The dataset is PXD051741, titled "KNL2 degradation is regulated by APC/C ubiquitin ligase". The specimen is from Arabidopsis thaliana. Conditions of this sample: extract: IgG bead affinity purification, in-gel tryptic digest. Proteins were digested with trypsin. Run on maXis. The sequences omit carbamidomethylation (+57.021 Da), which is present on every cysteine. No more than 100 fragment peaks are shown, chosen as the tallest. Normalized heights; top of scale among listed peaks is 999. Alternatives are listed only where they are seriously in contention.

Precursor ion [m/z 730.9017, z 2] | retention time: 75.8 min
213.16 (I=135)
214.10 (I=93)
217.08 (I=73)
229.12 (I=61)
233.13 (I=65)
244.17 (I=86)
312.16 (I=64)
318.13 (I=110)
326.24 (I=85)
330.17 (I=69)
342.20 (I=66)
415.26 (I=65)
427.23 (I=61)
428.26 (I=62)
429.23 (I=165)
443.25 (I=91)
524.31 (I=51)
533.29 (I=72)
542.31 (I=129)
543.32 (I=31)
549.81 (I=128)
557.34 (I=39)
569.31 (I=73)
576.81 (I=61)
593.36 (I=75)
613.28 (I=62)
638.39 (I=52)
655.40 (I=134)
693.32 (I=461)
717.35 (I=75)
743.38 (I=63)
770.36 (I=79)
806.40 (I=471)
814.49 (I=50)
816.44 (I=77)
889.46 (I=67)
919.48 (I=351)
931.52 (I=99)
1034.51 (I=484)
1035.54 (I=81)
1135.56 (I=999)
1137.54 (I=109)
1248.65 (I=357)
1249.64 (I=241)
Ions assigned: 1135.56 -> y9, 1034.51 -> y8, 806.40 -> y6, 693.32 -> y5, 1248.65 -> y10, 919.48 -> y7, 213.16 -> b2, 655.40 -> b6, 542.31 -> b5, 443.25 -> internal ITDI, 326.24 -> b3, 217.08 -> internal TD, 533.29 -> y4, 330.17 -> internal ITD, 342.20 -> internal DIL, 524.31 -> b5-H2O
Putative IDs:
1) IVITDILCNMLR - very strong
Elemental formula: C63H113N17O18S2 | Error: -0.2 ppm | Intensity explained: 64% | Cleavages seen: 7 of 11 | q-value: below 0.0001 | Order not fixed by the main ion series: I1-V2, N9-R12